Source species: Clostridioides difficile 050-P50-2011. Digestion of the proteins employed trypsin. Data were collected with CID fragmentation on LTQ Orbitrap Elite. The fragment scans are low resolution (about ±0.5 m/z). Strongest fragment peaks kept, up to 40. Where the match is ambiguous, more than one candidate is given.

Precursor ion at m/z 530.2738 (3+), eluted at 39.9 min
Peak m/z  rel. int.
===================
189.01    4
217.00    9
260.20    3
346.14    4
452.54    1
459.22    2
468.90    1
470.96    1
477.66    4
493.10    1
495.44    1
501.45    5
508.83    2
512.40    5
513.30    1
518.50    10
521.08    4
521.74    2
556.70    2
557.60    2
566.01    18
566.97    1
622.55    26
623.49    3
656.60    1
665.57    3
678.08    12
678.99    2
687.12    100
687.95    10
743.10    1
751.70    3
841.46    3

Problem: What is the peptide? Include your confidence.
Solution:
- SEEIEQNELKEIK: firm, 99%

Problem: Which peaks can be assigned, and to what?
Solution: 189.01 a2 | 217.00 b2 | 260.20 y2 | 346.14 b3 | 566.01 y9 2+ | 622.55 y10 2+ | 665.57 b11 2+ | 678.08 y11-H2O 2+ | 687.12 y11 2+ | 751.70 y12 2+